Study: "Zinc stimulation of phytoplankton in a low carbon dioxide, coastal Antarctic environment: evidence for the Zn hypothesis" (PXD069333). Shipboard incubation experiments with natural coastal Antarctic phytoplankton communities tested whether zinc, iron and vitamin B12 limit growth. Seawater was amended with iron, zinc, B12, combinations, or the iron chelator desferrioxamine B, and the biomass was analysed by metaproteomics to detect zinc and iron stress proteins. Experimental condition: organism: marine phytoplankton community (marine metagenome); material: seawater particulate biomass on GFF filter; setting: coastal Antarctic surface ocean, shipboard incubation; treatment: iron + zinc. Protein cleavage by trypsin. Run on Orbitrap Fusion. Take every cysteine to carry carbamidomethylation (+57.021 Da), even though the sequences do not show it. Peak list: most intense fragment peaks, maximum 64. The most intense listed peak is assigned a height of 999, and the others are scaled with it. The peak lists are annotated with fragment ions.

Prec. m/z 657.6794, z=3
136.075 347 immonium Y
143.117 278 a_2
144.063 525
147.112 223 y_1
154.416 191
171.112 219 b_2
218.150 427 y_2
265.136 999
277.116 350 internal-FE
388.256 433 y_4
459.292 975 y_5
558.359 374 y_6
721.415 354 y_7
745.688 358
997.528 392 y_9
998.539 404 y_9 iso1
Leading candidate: GLQNFVESVFEYVAGIAK
P(correct): 0.90
Modified residues: none; Elemental formula: C92H139N21O27; Error: +0.7 ppm; Intensity explained: 70%; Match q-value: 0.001; Measured neutral mass: 1970.016 Da; Order not fixed by the main ion series: G1-L2, Q3-V9, F10-E11, G15-I16